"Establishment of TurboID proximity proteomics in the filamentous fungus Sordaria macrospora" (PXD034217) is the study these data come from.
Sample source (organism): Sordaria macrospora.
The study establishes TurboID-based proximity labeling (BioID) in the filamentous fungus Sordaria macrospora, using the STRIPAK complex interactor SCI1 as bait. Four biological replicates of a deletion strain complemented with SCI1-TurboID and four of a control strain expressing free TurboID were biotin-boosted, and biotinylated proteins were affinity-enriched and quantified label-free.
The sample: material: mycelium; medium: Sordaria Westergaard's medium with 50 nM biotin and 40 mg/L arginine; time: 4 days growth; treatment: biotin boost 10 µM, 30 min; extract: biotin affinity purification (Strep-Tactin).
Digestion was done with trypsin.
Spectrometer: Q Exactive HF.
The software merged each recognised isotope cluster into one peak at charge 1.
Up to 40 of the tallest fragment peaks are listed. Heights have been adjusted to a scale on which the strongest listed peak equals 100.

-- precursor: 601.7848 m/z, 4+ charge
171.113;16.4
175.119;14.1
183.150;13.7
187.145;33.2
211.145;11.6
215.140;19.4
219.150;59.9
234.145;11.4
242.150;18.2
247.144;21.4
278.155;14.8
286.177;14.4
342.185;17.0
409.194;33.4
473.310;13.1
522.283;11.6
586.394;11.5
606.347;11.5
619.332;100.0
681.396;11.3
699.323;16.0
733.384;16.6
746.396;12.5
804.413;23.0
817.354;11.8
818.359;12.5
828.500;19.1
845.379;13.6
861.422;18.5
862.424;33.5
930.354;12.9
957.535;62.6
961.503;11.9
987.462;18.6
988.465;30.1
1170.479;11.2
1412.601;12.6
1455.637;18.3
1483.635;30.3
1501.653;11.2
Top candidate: EEYEDHQKELEAVANPIMMK (90%)
Modifications: none
Chemical formula: C103H162N26O36S2
Calculated mass: 2403.1086 Da
Error: +0.6 ppm
Bonds covered: 7 of 19
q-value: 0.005
Observed mass: 2403.110 Da
Order not fixed by the main ion series: E1-A12, M19-K20
Matched peaks:
- AVA internal, 242.150
- y2, 278.155
- PIM internal, 342.185
- y3, 409.194
- y4, 522.283
- y5, 619.332
- y6, 733.384
- y7, 804.413
- b9-H2O, 1170.479
- b11-H2O, 1412.601
- b12-H2O, 1483.635
- b12, 1501.653